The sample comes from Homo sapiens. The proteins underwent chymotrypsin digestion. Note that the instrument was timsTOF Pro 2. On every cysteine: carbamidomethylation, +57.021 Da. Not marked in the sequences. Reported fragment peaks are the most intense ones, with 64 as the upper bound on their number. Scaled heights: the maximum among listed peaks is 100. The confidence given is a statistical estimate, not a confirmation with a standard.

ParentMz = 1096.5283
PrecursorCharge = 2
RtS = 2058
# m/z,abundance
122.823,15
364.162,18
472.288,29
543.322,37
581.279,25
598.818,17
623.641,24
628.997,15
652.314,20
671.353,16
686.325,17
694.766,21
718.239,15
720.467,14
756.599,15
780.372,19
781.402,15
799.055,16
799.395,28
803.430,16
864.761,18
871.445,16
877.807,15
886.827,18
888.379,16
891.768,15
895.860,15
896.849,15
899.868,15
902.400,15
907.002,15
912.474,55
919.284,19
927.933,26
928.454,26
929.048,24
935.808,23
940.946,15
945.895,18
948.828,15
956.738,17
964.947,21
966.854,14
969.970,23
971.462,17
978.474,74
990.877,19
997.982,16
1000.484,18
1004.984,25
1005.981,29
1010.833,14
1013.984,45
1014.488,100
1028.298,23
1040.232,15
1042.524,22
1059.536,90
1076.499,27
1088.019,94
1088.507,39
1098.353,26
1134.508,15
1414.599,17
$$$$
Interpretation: DGKAVAEQLFGPQAQAENTAF - 99%
Modified residues: none; Formula: C96H146N26O33; Theoretical neutral mass: 2191.0546 Da; Protein match: Retinaldehyde-binding protein 1 (RLBP1, P12271)
Ions assigned:
581.28 → y5
652.31 → y6
780.37 → y7
1076.50 → y10
671.35 → b7
799.40 → b8
912.47 → b9
1059.54 → b10
927.93 → b18++
978.47 → b19++
1013.98 → b20++
781.40 → b8-H2O
1042.52 → b10-NH3
598.82 → b12-NH3++
969.97 → b19-NH3++
1004.98 → b20-H2O++
1088.02 → p-NH3++
1014.49 → b20++ 13C
1088.51 → p-NH3++ 13C